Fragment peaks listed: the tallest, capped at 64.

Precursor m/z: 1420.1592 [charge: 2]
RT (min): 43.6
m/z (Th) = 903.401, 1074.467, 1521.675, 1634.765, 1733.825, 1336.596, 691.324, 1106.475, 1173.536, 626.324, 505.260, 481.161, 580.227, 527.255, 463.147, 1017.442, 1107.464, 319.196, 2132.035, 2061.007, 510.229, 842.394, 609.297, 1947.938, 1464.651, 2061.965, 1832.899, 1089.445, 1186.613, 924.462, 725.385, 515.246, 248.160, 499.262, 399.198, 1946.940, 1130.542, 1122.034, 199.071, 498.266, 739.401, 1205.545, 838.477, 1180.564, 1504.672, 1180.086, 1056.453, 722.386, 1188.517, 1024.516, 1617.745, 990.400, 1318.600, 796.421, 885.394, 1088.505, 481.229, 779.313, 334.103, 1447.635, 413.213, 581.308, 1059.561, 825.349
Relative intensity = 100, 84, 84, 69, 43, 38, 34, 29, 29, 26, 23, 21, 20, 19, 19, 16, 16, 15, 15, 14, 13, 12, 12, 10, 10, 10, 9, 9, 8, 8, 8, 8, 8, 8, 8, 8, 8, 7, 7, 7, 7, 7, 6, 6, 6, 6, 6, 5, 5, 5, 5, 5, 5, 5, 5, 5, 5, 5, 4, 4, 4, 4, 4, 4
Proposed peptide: C(triox)ISEVQANNVVLGQYVGNPDGEGEATK (very likely)
PTMs: trioxidation on C1 | Elemental formula: C117H187N33O47S | Explained intensity: 76% | Bonds covered: 18 of 26 | Observed mass: 2838.304 Da
Assigned peaks: 903.401 y(9), 1074.467 y(11), 1521.675 y(15), 1634.765 y(16), 1733.825 y(17), 1336.596 y(13), 691.324 y(7), 1106.475 b(10), 1173.536 y(12), 505.260 y(5), 481.161 b(4), 580.227 b(5), 463.147 b(4)-H2O, 1017.442 y(10), 319.196 y(3), 2132.035 y(21), 1947.938 y(19) M+1, 1464.651 y(14), 1832.899 y(18), 1089.445 b(10)-NH3, 248.160 y(2), 399.198 internal ANNV, 1946.940 y(19), 1130.542 y(22)++, 1122.034 y(22)-NH3++, 1205.545 b(11), 1180.086 y(23)++, 1056.453 y(11)-H2O, 1188.517 b(11)-NH3, 1617.745 y(16)-NH3, 1318.600 y(13)-H2O, 885.394 y(9)-H2O, 334.103 b(3)-H2O, 1447.635 y(14)-NH3, 413.213 internal VQAN

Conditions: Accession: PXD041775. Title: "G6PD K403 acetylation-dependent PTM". Material from Homo sapiens was analysed. The sample: strain: HEK293T; material: immunoprecipitated Flag-tagged G6PD (gel band); extract: anti-Flag immunoprecipitation, in-gel tryptic digest. The proteins underwent trypsin digestion. MS instrument: Q Exactive | fragmentation: HCD.